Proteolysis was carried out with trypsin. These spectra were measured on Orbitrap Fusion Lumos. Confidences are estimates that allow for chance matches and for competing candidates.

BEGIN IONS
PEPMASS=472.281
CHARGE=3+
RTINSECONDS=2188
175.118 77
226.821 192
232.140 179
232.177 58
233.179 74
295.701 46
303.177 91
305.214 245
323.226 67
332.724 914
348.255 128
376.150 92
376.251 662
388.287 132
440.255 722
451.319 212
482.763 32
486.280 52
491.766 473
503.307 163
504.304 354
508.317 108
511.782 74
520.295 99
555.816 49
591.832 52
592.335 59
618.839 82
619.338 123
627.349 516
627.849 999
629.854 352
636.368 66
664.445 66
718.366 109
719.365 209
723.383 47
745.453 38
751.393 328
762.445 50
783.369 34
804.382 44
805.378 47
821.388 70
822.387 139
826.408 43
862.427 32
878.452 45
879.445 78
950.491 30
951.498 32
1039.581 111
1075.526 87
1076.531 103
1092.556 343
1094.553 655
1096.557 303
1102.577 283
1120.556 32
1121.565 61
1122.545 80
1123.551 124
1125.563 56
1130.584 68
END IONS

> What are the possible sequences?
1) [TMTpro]-APYN[Deamidated]GRK[TMTpro] [85%]

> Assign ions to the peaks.
  295.701 y2-17^2
  305.214 cleaved tag
  332.724 y3^2
  348.255 a1
  376.150 int PYN[Deamidated]
  376.251 b1
  451.319 y1
  482.763 b6^2
  511.782 y6-17^2
  520.295 y6^2
  636.368 b3
  664.445 y3
  751.393 b4
  762.445 y4-17
  1039.581 y6

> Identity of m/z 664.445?
m/z 664.445 is y3: the last 3 residues (GRK), charge 1+.

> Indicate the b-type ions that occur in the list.
b1, b3, b4 and b6.

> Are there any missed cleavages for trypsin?
Missed after R6; count 1.